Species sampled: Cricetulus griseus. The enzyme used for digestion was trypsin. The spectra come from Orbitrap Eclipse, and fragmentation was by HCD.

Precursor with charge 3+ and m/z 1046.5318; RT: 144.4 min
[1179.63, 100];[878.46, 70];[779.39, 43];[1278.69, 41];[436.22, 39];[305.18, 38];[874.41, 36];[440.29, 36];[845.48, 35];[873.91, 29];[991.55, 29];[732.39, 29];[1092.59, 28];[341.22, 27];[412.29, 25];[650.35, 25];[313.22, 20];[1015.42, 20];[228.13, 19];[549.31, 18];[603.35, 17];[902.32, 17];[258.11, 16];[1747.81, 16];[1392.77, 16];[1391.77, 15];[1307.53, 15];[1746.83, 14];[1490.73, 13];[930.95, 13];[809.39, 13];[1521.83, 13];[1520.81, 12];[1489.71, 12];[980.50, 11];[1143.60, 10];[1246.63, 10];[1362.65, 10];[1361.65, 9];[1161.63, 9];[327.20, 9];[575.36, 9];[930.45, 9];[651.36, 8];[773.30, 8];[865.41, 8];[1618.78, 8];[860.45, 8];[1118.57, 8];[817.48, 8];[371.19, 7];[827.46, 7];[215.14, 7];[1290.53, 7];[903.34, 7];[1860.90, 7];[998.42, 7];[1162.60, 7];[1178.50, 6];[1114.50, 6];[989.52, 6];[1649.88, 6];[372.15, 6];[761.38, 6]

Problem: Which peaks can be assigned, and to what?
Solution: y3+ +TGK 305.18, y4+ +M 436.22, y5+ +L 549.31, y6+ +T 650.35, y7+ +E 779.39, y8+ +V 878.46, y9+ +L 991.55, y10+ +T 1092.59, y11+ +S 1179.63, y12+ +V 1278.69, y13+ +L 1391.77, y14+ +E 1520.81, b3+ +GLG 228.13, b4+ +L 341.22, b5+ +V 440.29, b6+ +Y 603.35, b7+ +E 732.39, b8+ +L 845.48, b10+ +GS 989.52, b11+ +E 1118.57, b12+ +Q 1246.63, b13+ +D 1361.65, b14+ +Q 1489.71, y7-H2O+ 761.38, y8-H2O+ 860.45, y11-NH3+ 1162.60, b8-H2O+ 827.46, a4+ 313.22, a5+ 412.29, a6+ 575.36, a8+ 817.48, internal TL 215.14, internal EQ 258.11, internal QEL 371.19, internal QDQ 372.15, b13+ M+1 1362.65, y13+ M+1 1392.77, b14+ M+1 1490.73

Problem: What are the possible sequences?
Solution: GLGLVYELGSEQDQQELVSTLVETLMTGK
How sure: 99%

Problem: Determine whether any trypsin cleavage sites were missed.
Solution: Zero missed sites.

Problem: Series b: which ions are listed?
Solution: b3, b4, b5, b6, b7, b8, b10, b11, b12, b13 and b14.

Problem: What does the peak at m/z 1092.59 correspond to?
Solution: The peak at m/z 1092.59 is assigned to y10+, which represents the last 10 residues (TLVETLMTGK), charge 1+.

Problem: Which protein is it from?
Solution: Proteasome adapter and scaffold protein ECM29 (Ecpas, A0A9J7JAL6), residues 1008 to 1036.